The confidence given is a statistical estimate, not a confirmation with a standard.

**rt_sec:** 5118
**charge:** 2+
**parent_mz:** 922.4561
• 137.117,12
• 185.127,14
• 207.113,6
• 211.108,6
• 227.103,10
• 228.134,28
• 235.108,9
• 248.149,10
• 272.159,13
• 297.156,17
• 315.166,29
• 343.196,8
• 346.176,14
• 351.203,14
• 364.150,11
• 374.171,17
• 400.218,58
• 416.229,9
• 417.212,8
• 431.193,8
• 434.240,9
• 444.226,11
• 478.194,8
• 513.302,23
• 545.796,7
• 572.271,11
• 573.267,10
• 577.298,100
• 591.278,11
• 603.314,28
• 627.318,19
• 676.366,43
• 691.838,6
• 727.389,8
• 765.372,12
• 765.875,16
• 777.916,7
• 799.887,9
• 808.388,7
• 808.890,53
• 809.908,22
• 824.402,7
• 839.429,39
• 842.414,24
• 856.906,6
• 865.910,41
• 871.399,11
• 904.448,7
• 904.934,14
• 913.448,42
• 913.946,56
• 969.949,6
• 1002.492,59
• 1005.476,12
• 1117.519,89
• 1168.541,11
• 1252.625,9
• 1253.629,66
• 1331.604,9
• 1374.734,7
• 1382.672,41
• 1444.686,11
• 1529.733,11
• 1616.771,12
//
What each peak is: 185.127 -> y1, 272.159 -> y2, 343.196 -> y3, 400.218 -> y4, 513.302 -> y5, 676.366 -> y6, 839.429 -> y7, 1002.492 -> y8, 1117.519 -> y9, 1253.629 -> y10, 627.318 -> y10²⁺, 1382.672 -> y11, 691.838 -> y11²⁺, 1529.733 -> y12, 765.372 -> y12²⁺, 1616.771 -> y13, 808.890 -> y13²⁺, 865.910 -> y14²⁺, 228.134 -> b2, 315.166 -> b3, 591.278 -> b5, 727.389 -> b6, 842.414 -> b7, 1005.476 -> b8, 1168.541 -> b9, 1331.604 -> b10, 1444.686 -> b11, 799.887 -> y13-H2O²⁺, 856.906 -> y14-H2O²⁺, 211.108 -> b2-NH3, 297.156 -> b3-H2O, 444.226 -> b4-H2O, 573.267 -> b5-H2O, 824.402 -> b7-H2O, 913.448 -> p-H2O²⁺, 913.946 -> p-NH3²⁺, 207.113 -> int. SF-CO, 235.108 -> int. SF, 364.150 -> int. SFE, 478.194 -> int. NSFE, 765.875 -> y12²⁺ iso1
Likeliest peptide: LNSFEK(+8.01)DYYYIGASR(+10.01)
Match confidence: confident, 99%
Not ruled out: none in contention
Modified residues: a heavy SILAC label on K6 and a heavy SILAC label on R15
Error: +3.7 ppm
Matched intensity: 74%
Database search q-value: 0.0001
Species: Drosophila melanogaster

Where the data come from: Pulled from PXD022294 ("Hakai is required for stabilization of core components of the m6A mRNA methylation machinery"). This sample is of Drosophila melanogaster origin. The sample: strain: S2R+; material: cells; silac mix: Hakai knockdown (heavy) vs lacZ control knockdown (light), forward. The proteins underwent trypsin digestion. Which instrument and fragmentation? Q Exactive Plus and HCD.